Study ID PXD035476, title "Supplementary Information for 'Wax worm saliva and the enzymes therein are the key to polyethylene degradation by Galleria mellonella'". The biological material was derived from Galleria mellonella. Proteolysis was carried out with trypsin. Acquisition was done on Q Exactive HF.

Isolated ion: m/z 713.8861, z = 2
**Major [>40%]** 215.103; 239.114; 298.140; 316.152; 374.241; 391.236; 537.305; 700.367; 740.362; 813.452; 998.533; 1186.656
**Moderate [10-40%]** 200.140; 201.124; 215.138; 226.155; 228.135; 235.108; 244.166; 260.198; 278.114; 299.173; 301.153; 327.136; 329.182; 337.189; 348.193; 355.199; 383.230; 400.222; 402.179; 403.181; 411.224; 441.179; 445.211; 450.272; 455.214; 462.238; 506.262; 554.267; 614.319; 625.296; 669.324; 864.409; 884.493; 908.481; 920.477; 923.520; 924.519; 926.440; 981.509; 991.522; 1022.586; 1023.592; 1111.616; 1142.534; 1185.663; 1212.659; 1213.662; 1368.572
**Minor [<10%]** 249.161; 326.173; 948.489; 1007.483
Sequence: DVTLNALYYNIK, probability 99%
Calculated monoisotopic mass: 1425.7504 Da; Matched intensity: 59%; Cleavage: one end was not made by the enzyme; Stretches of unproven order: D1-V2, I11-K12
Labelled peaks:
mz,ion
200.14,internal LN-CO
201.12,internal VT
215.10,b2
215.14,internal TL
228.14,internal LN
260.20,y2
278.11,internal YN
298.14,b3-H2O
299.17,internal LNA
316.15,b3
327.14,internal YY
329.18,internal TLN
348.19,internal ALY
374.24,y3
400.22,internal TLNA
411.22,b4-H2O
441.18,internal YYN
462.24,internal NALY
537.31,y4
554.27,internal LYYN
614.32,b6
700.37,y5
813.45,y6
884.49,y7
981.51,y8-NH3
998.53,y8
1111.62,y9
1212.66,y10
1213.66,y10+i